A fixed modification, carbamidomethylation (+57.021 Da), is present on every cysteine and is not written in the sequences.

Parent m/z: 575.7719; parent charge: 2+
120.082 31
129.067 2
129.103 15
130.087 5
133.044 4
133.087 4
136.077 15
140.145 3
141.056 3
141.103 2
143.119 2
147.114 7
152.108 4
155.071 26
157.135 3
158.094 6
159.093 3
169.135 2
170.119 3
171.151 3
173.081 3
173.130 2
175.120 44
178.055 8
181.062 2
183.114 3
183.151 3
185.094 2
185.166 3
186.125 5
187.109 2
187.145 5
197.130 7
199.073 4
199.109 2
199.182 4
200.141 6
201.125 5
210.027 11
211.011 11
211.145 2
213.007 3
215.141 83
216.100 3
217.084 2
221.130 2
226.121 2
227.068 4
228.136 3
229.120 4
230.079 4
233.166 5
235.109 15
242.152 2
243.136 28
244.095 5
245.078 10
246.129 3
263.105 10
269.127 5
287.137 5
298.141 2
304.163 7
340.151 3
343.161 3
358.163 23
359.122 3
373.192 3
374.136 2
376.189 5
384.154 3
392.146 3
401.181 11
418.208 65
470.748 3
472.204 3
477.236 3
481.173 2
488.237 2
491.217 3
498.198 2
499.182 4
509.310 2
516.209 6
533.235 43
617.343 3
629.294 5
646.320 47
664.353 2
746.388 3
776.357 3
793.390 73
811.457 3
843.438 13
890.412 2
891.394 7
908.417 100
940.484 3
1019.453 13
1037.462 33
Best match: LEDFLDNER
Conf.: 0.99
Molecular formula: C49H75N13O19; Monoisotopic mass: 1149.5302 Da; Matched intensity: 73%; Source protein: Serine/threonine-protein kinase N1 (PKN1, Q16512)
Fragment assignments: 120.082 (imm(F)), 158.094 (y1-NH3), 175.120 (y1), 201.125 (internal LD-CO), 215.141 (a2), 216.100 (internal NE-CO), 217.084 (internal ED-CO), 227.068 (internal ED-H2O), 229.120 (internal LD), 230.079 (internal DN), 235.109 (internal DF-CO), 243.136 (b2), 244.095 (internal NE), 245.078 (internal ED), 263.105 (internal DF), 287.137 (y2-NH3), 304.163 (y2), 340.151 (b3-H2O), 343.161 (internal LDN), 358.163 (b3), 359.122 (internal DNE), 374.136 (internal EDF-H2O), 376.189 (internal DFL), 392.146 (internal EDF), 401.181 (y3-NH3), 418.208 (y3), 472.204 (internal LDNE), 491.217 (internal DFLD), 516.209 (y4-NH3), 533.235 (y4), 629.294 (y5-NH3), 646.320 (y5), 776.357 (y6-NH3), 793.390 (y6), 890.412 (y7-H2O), 891.394 (y7-NH3), 908.417 (y7), 1019.453 (y8-H2O), 1037.462 (y8)

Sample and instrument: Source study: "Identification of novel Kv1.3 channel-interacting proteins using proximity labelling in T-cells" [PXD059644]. Sample organism: Homo sapiens. Sample details: strain: Jurkat clone E6-1; material: cells; medium: RPMI-1640 with 10% FBS. Cleaved with trypsin. The peptides were measured on Q Exactive. Where isotope peaks gave a fragment's charge, it was converted to its singly charged m/z.